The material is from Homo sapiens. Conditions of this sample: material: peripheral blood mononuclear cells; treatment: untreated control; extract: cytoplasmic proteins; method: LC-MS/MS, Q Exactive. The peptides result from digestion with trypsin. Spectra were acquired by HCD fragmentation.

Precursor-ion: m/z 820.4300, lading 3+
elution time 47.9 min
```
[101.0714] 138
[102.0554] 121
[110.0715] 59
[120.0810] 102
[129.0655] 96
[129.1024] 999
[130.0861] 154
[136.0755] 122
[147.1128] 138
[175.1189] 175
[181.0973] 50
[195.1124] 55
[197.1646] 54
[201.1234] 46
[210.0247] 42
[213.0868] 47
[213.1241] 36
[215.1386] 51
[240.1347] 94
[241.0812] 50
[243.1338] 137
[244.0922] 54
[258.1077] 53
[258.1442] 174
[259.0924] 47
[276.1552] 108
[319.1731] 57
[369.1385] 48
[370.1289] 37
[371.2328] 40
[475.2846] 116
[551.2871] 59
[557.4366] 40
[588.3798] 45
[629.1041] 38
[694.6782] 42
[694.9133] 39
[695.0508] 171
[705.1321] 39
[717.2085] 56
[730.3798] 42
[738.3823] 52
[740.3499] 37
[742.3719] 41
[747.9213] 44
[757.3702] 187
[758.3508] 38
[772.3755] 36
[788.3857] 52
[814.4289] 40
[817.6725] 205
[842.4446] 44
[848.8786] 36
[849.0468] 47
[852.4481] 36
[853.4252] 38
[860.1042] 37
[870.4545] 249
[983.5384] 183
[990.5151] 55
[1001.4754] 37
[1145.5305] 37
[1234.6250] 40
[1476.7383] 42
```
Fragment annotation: imm(Q) (101.0714) | imm(E) (102.0554) | y1-H2O (129.1024) | y1-NH3 (130.0861) | y1 (147.1128) | y2-H2O (258.1442) | y2 (276.1552) | b3 (371.2328) | y4 (475.2846) | y9-H2O++ (551.2871) | y5 (588.3798) | b6-NH3 (740.3499) | b6 (757.3702) | precursor-H2O+++ (814.4289) | b7-H2O (852.4481) | b7-NH3 (853.4252) | b7 (870.4545) | b8 (983.5384) | y10 (1234.6250) | y12 (1476.7383)
Assignment: KLEEEQIILEDQ[Deamidated]NC[Carbamidomethyl]KLAKEK
Estimated probability: 40%
Alternatives: KLEEEQIILEDQN[Deamidated]C[Carbamidomethyl]KLAKEK 40%; KLEEEQIILEDQNC[Carbamidomethyl]KLAKEK at M+1 5%
Protein: Myosin-9 (MYH9, P35579); Protein's organism: Homo sapiens; Neutral mass: 2458.268 Da